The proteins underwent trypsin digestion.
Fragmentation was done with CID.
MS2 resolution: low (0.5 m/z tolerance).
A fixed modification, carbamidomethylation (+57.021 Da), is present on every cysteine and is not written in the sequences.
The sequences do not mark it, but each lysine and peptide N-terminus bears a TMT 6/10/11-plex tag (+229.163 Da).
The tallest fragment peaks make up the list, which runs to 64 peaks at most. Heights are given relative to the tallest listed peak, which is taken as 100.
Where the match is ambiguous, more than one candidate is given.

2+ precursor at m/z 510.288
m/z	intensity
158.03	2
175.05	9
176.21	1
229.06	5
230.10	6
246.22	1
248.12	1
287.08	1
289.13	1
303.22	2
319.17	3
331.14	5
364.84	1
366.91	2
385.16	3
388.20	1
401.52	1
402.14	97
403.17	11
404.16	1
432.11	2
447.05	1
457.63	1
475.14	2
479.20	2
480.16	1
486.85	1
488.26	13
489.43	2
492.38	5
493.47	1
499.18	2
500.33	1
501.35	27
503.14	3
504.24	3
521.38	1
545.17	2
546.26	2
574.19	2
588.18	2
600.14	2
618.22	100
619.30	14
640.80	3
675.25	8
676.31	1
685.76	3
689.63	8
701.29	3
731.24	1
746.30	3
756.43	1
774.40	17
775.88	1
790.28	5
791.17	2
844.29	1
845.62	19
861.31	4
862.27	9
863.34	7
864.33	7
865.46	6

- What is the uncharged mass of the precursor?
  By the relation M = (m/z − 1.00728) × 2, M is 1018.561 Da.

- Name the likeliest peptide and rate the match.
  1. TTADGVAR 0.99

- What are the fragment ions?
  175.05  y1
402.14  y4
331.14  b1
432.11  b2
503.14  b3
618.22  b4
675.25  b5
774.40  b6
229.06  y2-17
385.16  y4-17
501.35  p-18(2+)
403.17  y4 13C
619.30  b4 13C
676.31  b5 13C